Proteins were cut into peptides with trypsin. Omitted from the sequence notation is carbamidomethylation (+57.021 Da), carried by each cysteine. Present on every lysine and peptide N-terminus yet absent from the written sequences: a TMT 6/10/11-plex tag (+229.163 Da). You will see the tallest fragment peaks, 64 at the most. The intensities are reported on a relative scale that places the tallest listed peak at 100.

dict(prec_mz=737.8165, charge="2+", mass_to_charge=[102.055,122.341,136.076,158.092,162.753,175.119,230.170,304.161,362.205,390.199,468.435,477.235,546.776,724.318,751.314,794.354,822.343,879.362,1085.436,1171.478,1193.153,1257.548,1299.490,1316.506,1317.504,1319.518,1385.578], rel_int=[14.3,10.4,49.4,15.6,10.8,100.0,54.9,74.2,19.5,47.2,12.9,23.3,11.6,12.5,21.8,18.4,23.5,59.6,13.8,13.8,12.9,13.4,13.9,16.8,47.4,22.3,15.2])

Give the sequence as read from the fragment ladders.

The precursor is at m/z 737.8165, its charge is 2+, and its neutral mass is 1473.618 Da.

y series, reading in from the C-terminus, initial value water plus a proton (19.018):
y1 175.119: +156.101 = R
y2 304.161: +129.042 = E
y ion 724.318: +420.157 = residues left unassigned
y ion 1085.436: +361.118 = residues left unassigned
Mass difference, last y ion to MH+: 389.19 = C(+57.02) with the terminal +229.16

b ions: N-terminus first, starting mass one proton (1.007):
b1 390.199: +389.192 = C(+57.02) with the terminal +229.16
b2 477.235: +87.036 = S
b4 751.314: +274.079 = maybe C(+57.02) + N; order not shown
b5 822.343: +71.029 = A
b6 879.362: +57.019 = G
b8 1171.478: +292.116 = maybe E + Y; order not shown
MH+ less water exceeds the last b ion by 285.14, corresponding to maybe E + R, or V + W; order not shown

What the steps support is CS<gap 274.079>AG<gap 292.116>ER; they leave the rest open.

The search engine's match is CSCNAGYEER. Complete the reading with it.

274.079: C[+57.0215]N, 274.074 by calculation
292.116: YE, 292.106 by calculation
Total: 1473.618 Da calculated, 1473.618 Da from the precursor.

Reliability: very strong
Matched peaks: 175.12: y1, 304.16: y2, 724.32: y6, 1085.44: y9, 390.20: b1, 477.24: b2, 751.31: b4, 822.34: b5, 879.36: b6, 1171.48: b8, 158.09: y1-NH3, 362.21: a1, 102.06: immonium E, 136.08: immonium Y, 230.17: whole tag